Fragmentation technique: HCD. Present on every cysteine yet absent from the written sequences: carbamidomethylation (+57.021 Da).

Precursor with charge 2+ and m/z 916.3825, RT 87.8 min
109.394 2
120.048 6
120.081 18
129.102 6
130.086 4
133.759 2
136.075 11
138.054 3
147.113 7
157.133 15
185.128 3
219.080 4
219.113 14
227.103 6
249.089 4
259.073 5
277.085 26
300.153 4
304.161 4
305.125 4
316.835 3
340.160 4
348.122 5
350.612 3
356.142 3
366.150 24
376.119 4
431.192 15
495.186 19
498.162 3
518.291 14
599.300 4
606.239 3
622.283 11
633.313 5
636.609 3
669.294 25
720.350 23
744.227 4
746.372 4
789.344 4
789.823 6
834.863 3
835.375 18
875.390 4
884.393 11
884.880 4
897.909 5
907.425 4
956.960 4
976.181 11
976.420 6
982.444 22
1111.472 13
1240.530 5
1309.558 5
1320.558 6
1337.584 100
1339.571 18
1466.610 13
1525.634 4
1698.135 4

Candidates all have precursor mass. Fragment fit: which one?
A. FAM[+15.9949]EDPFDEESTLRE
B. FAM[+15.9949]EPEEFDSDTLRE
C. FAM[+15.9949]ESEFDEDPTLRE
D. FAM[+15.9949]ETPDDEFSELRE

It is B, FAM[+15.9949]EPEEFDSDTLRE. Matching the b and y ions to the spectrum gives 8 for A, 13 for B, 8 for C and 8 for D.

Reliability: 90%
Peak identities:
120.081 → imm F
219.080 → int. AM[+15.9949]
219.113 → b2
227.103 → int. EP
249.089 → int. M[+15.9949]E-CO
259.073 → int. M[+15.9949]E-H2O
277.085 → int. M[+15.9949]E
304.161 → y2
348.122 → int. AM[+15.9949]E
356.142 → int. EPE
366.150 → b3
431.192 → b4-CH4SO
495.186 → b4
518.291 → y4
633.313 → y5
669.294 → y11++
720.350 → y6
835.375 → y7
982.444 → y8
1240.530 → y10
1320.558 → y11-NH3
1337.584 → y11
1466.610 → y12